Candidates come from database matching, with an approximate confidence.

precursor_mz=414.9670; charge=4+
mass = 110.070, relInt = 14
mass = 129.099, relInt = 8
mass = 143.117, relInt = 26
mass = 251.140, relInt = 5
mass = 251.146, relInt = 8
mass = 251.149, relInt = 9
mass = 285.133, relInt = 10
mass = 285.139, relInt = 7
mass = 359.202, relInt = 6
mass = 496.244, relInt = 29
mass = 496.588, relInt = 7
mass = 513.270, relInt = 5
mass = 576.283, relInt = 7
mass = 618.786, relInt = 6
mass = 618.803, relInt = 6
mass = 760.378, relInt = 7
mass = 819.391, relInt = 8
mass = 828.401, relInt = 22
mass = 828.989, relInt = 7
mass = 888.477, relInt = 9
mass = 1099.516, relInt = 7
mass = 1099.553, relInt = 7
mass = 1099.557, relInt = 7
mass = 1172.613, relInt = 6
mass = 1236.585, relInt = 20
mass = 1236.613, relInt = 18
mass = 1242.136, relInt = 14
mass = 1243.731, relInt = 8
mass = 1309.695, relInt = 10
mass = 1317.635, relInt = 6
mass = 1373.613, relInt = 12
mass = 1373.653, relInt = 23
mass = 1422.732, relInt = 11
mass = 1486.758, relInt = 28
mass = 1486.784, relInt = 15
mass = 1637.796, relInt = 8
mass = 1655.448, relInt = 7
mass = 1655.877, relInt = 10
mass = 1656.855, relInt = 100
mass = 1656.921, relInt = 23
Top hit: GIIHHFKTM[+15.9949]HRYT
Estimated probability: 99%
PTMs: oxidation on M9 | Chemical formula: C75H113N23O18S | Monoisotopic mass: 1655.8355 Da | Error: +2.1 ppm | Share of listed intensity explained: 52% | Protein: Tumor necrosis factor alpha-induced protein 3 (TNFAIP3, P21580) | Location: 35-47 | Species: Homo sapiens | Precursor neutral mass: 1655.839 Da | Residues whose order the peaks leave open: G1-I2, F6-M9, H10-Y12
Marked peaks: 110.070 = immonium H | 143.117 = a2 | 496.244 = y11^3 | 513.270 = b12^3 | 576.283 = y4 | 618.803 = y9^2 | 760.378 = b12-18^2 | 1099.553 = y8 | 1236.585 = y9 | 1373.653 = y10 | 1422.732 = y11-64 | 1486.758 = y11 | 1656.855 = p

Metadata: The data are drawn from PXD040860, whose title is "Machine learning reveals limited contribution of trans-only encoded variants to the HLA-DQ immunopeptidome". The analysed material came from Homo sapiens. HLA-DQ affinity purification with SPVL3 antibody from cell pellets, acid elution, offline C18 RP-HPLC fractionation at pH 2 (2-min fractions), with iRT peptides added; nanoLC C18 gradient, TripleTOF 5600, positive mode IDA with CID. Sample conditions: run type: fraction series; strain: IHW09084; material: HLA-homozygous B lymphoblastoid cells; medium: RPMI with 15% fetal bovine serum and sodium pyruvate; extract: HLA-DQ-bound peptides (SPVL3 antibody affinity eluate); fraction: RP-HPLC fraction 18. Digestion enzyme: none used. Spectra were acquired on TripleTOF 5600.